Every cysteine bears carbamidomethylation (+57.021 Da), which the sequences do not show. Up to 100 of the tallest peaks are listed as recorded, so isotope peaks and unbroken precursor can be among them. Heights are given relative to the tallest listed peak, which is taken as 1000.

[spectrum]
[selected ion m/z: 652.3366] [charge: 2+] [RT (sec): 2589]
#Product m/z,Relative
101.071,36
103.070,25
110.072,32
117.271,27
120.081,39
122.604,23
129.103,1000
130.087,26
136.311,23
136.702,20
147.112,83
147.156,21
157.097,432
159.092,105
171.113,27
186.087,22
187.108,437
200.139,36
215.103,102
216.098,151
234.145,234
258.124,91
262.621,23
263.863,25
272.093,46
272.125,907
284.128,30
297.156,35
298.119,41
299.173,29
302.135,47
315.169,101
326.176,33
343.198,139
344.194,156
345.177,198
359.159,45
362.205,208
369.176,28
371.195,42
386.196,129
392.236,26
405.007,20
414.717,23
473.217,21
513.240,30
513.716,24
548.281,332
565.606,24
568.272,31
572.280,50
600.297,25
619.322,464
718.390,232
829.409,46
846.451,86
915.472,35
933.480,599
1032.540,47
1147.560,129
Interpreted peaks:
| m/z | ion |
|---|---|
| 147.112 | y(1) +K |
| 234.145 | y(2) +S |
| 362.205 | y(3) +Q |
| 548.281 | y(4) +W |
| 619.322 | y(5) +A |
| 718.390 | y(6) +V |
| 846.451 | y(7) +Q |
| 933.480 | y(8) +S |
| 1032.540 | y(9) +V |
| 157.097 | b(2) +GV |
| 272.125 | b(3) +D |
| 371.195 | b(4) +V |
| 130.087 | y(1)-17 |
| 344.194 | y(3)-18 |
| 345.177 | y(3)-17 |
| 915.472 | y(8)-18 |
| 568.272 | b(6)-18 |
| 129.103 | a(2) |
| 343.198 | a(4) |
| 171.113 | int. VA |
| 187.108 | int. VS |
| 215.103 | int. VD |
| 216.098 | int. SQ |
| 258.124 | int. AW |
| 297.156 | int. VSQ-18 |
| 299.173 | int. QVA |
| 302.135 | int. DVS |
| 315.169 | int. VSQ |
| 473.217 | int. AWQS |
| 101.071 | immonium Q |
| 159.092 | immonium W |
Peptide: GVDVSQVAWQSK
Assignment confidence: 0.99
Modified residues: none; Molecular formula: C57H90N16O19; Precursor mass error: +1.4 ppm; Matched intensity: 86%; Organism: Homo sapiens; Precursor neutral mass: 1302.659 Da

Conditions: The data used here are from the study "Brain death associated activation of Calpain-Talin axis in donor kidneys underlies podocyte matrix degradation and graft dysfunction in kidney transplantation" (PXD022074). The biological source of the sample is Homo sapiens. Sample conditions: run type: fraction series; material: kidney cortex biopsy, pooled; fraction: gel slice 17. The enzyme used for digestion was trypsin. Recorded on Q Exactive HF.